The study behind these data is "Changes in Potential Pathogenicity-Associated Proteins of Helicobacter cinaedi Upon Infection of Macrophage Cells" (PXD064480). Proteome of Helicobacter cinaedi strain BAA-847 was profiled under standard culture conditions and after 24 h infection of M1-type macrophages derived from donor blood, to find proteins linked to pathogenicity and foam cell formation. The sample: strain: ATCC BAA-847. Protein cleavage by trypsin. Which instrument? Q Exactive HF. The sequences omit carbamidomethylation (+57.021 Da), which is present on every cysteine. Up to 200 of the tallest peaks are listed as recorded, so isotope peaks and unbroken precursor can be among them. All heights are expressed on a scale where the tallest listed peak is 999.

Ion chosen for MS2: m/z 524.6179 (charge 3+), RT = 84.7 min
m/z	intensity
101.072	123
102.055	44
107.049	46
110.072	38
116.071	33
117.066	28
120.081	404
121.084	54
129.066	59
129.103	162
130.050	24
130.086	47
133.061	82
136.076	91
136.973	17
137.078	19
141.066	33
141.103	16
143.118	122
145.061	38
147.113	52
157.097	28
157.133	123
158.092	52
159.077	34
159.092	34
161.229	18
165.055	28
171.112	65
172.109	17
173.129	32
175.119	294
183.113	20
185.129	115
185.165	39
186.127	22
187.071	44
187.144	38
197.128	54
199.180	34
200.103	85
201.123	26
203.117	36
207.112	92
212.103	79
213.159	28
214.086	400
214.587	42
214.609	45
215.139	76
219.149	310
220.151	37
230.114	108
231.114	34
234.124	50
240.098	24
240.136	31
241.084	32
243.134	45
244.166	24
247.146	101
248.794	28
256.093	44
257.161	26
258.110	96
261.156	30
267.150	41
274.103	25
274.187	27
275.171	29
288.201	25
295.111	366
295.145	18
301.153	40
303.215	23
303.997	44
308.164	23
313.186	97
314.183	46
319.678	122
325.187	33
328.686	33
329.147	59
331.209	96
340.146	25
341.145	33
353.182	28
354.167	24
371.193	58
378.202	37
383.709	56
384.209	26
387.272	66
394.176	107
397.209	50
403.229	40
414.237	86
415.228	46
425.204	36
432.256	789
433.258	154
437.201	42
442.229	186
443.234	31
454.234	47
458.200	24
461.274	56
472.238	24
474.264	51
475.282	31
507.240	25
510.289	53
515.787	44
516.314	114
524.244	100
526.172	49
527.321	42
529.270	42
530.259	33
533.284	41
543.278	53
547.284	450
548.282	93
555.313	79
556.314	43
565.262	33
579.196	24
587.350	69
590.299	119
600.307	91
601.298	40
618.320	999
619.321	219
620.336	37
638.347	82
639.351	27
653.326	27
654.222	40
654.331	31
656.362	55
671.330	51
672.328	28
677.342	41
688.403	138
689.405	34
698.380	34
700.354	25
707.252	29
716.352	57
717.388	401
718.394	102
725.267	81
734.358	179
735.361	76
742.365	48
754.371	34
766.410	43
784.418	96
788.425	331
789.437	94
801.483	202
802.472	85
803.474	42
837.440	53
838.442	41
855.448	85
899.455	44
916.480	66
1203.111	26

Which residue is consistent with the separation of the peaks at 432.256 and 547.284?
Observed difference: 115.028. Matching residue: aspartate (D). Residue mass: 115.027.

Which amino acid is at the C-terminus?
Arginine, R.

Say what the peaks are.
175.119 [y1+], 274.187 [y2+], 331.209 [y3+], 432.256 [y4+], 547.284 [y5+], 618.320 [y6+], 717.388 [y7+], 788.425 [y8+], 916.480 [y9+], 185.129 [b2+], 313.186 [b3+], 442.229 [b4+], 555.313 [b5+], 656.362 [b6+], 784.418 [b7+], 855.448 [b8+], 158.092 [y1-NH3+], 257.161 [y2-NH3+], 314.183 [y3-NH3+], 415.228 [y4-NH3+], 529.270 [y5-H2O+], 530.259 [y5-NH3+], 600.307 [y6-H2O+], 601.298 [y6-NH3+], 301.153 [y6-NH3++], 700.354 [y7-NH3+], 899.455 [y9-NH3+], 425.204 [b4-NH3+], 638.347 [b6-H2O+], 766.410 [b7-H2O+], 837.440 [b8-H2O+], 157.133 [a2+], 414.237 [a4+], 527.321 [a5+], 129.103 [internal GV-CO], 141.066 [internal TG-H2O], 143.118 [internal AV-CO], 157.097 [internal GV], 159.077 [internal TG], 171.112 [internal AV], 172.109 [internal AQ-CO], 187.071 [internal AD], 187.144 [internal LT-CO], 197.128 [internal LT-H2O], 200.103 [internal AQ], 212.103 [internal TQ-H2O], 215.139 [internal LT], 230.114 [internal TQ], 240.098 [internal QE-H2O], 243.134 [internal EL], 256.093 [internal DTG-H2O], 258.110 [internal QE], 274.103 [internal DTG], 329.147 [internal AQE], 353.182 [internal QEL-H2O], 371.193 [internal QEL], 472.238 [internal QELT], 101.072 [imm. Q], 102.055 [imm. E], 433.258 [y4+ M+1], 443.234 [b4+ M+1], 556.314 [b5+ M+1], 619.321 [y6+ M+1], 639.351 [b6-H2O+ M+1], 718.394 [y7+ M+1], 838.442 [b8-H2O+ M+1]

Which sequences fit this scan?
LAQELTQAVADTGVR [high]

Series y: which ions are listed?
y1, y2, y3, y4, y5, y6, y7, y8 and y9.

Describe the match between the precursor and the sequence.
Calculated m/z: 524.6178; error: +0.2 ppm.

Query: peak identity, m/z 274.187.
The ion y2+ gives the peak at m/z 274.187; it corresponds to the last 2 residues (VR), charge 1+.

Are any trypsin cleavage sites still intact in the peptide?
Missed cleavages: none.